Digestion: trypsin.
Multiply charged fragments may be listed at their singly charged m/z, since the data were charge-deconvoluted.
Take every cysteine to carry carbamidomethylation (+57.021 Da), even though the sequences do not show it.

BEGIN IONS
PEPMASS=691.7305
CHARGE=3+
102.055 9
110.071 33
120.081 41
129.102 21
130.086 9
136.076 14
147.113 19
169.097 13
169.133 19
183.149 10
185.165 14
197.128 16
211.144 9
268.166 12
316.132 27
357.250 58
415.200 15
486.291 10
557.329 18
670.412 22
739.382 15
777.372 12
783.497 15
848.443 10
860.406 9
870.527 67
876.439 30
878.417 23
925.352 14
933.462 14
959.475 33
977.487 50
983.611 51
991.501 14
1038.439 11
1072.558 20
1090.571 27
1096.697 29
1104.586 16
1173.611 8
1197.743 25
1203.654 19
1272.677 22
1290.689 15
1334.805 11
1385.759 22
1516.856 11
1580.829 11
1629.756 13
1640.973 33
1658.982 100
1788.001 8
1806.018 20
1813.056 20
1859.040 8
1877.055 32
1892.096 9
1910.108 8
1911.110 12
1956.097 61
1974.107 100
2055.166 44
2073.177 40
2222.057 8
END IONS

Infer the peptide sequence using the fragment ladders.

Charge 3+ and m/z 691.7305 put the neutral mass of the precursor at 2072.170 Da.

y ladder as read from the C-terminus, with water plus a proton (19.018) as the base:
y1 147.113: +128.095 = K
y3 357.250: +210.137 = a gap that could be L/I + P
y4 486.291: +129.041 = E
y5 557.329: +71.038 = A
y6 670.412: +113.083 = L/I
y7 783.497: +113.085 = L/I
y8 870.527: +87.030 = S
y9 983.611: +113.084 = L/I
y10 1096.697: +113.086 = L/I
y11 1197.743: +101.046 = T
y12 1334.805: +137.062 = H
y? 1658.982: +324.177 = a gap that this step does not resolve
y? 1806.018: +147.036 = M(+15.99)
y? 1877.055: +71.037 = A
y? 1974.107: +97.052 = P
Mass difference, last y ion to MH+: 99.07 = V

The b ions, taken from the N-terminus, build up from a proton (1.007):
b2 197.128: +196.121 = a gap that could be P + V
b3 268.166: +71.038 = A
b4 415.200: +147.034 = M(+15.99)
b? 739.382: +324.182 = a gap that this step does not resolve
b? 876.439: +137.057 = H
b? 977.487: +101.048 = T
b? 1090.571: +113.084 = L/I
b? 1203.654: +113.083 = L/I
b? 1290.689: +87.035 = S
b? 1516.856: +226.167 = a mass that would fit L/I + L/I

Result: VPAM[Oxidation]{324.182}HTLLSLLAE{210.137}K, incomplete where a mass is shown. Mass does not tell L from I, so L stands for either.

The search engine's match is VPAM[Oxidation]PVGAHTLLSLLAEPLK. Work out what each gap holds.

PVGA accounts for the 324.182 gap (calc. 324.180).
PL accounts for the 210.137 gap (calc. 210.137).
Peptide mass: 2072.170 Da (calculated).

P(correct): 99%
Interpreted peaks:
147.113 y1
357.250 y3
486.291 y4
557.329 y5
670.412 y6
783.497 y7
870.527 y8
983.611 y9
1096.697 y10
1197.743 y11
1334.805 y12
1658.982 y16
1806.018 y17
1877.055 y18
1974.107 y19
197.128 b2
268.166 b3
415.200 b4
739.382 b8
876.439 b9
977.487 b10
1090.571 b11
1203.654 b12
1290.689 b13
1516.856 b15
129.102 y1-H2O
130.086 y1-NH3
1640.973 y16-H2O
1788.001 y17-H2O
1813.056 y18-CH4SO
1859.040 y18-H2O
1910.108 y19-CH4SO
1956.097 y19-H2O
959.475 b10-H2O
1072.558 b11-H2O
1272.677 b13-H2O
1385.759 b14-H2O
169.133 a2
848.443 a9
2073.177 p
169.097 int PA
183.149 int PL-CO
211.144 int PL
316.132 int PAM[Oxidation]
102.055 immonium E
110.071 immonium H
1911.110 y19-CH4SO iso1